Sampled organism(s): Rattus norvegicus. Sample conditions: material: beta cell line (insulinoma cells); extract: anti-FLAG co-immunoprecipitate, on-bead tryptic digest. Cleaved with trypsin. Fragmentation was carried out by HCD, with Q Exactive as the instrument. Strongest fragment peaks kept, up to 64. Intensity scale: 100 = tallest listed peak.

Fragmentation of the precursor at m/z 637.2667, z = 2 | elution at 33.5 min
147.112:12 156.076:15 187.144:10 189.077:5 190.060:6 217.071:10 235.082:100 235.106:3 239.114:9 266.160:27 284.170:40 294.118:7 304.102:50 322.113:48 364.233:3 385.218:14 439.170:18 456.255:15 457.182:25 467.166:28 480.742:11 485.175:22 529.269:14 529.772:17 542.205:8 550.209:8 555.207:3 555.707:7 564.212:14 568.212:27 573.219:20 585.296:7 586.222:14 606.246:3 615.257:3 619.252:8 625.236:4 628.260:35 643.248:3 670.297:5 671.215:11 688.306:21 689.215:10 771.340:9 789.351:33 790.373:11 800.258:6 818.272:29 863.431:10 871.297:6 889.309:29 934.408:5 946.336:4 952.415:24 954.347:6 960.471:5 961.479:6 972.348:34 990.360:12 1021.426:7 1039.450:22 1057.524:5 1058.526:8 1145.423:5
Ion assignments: 147.112: y1 +K; 284.170: y2 +H; 385.218: y3 +T; 456.255: y4 +A; 585.296: y5 +E; 688.306: y6 +C; 789.351: y7 +T; 952.415: y8 +Y; 1039.450: y9 +S; 235.082: b2 +HN[Ammonia-loss]; 322.113: b3 +S; 485.175: b4 +Y; 586.222: b5 +T; 818.272: b7 +CE; 889.309: b8 +A; 990.360: b9 +T; 564.212: b10^2+ +H; 266.160: y2-H2O; 670.297: y6-H2O; 771.340: y7-H2O; 934.408: y8-H2O; 217.071: b2-H2O; 304.102: b3-H2O; 467.166: b4-H2O; 568.212: b5-H2O; 671.215: b6-H2O; 800.258: b7-H2O; 871.297: b8-H2O; 972.348: b9-H2O; 555.207: b10-H2O^2+; 294.118: a3; 457.182: a4; 628.260: prec-H2O^2+; 239.114: TH internal
What it could be:
1. HN[Ammonia-loss]SYTCEATHK (confidence 0.75)
2. none of these (confidence 0.25)
Measured neutral mass: 1272.519 Da